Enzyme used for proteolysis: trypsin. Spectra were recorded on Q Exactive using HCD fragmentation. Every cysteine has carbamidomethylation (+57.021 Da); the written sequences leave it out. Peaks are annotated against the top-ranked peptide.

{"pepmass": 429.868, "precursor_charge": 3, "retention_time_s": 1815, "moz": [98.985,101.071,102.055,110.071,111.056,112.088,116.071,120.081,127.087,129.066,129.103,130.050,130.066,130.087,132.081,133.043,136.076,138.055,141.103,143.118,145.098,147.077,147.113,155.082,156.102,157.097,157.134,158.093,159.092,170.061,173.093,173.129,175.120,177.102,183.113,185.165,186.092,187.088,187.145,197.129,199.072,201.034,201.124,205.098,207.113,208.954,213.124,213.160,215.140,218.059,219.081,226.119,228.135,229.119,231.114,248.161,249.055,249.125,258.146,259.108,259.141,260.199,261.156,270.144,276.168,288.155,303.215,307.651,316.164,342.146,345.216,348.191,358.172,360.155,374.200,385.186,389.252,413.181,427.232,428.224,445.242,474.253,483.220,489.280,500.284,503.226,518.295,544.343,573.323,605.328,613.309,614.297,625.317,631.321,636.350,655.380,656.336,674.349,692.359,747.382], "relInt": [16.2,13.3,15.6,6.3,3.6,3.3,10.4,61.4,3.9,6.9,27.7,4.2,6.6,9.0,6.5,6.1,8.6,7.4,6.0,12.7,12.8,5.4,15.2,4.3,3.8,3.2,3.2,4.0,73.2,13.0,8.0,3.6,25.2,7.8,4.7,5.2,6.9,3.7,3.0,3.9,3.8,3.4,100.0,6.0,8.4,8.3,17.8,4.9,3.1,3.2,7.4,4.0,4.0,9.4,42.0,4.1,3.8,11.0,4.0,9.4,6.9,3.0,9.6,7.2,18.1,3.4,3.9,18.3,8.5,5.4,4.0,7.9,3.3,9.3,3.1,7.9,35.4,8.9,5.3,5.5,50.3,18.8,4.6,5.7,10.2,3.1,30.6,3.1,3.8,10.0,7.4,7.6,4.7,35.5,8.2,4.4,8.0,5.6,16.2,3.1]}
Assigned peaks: 175.120 y_1 +R; 276.168 y_2 +T; 389.252 y_3 +L; 518.295 y_4 +E; 605.328 y_5 +S; 692.359 y_6 +S; 158.093 y_1-NH3; 259.141 y_2-NH3; 500.284 y_4-H2O; 674.349 y_6-H2O; 259.108 b_2-H2O; 360.155 b_3-H2O; 102.055 a_1; 249.125 a_2; 112.088 imm. R-NH3; 120.081 imm. F
Candidate: EFTAM(ox)SSELTR
Confidence in the match: confident, 99%
Elemental formula: C53H86N14O21S
Share of listed intensity explained: 24%
Source protein: Flagellin (fliC, Q884Y7)
Location: 115-125
Observed mass: 1286.582 Da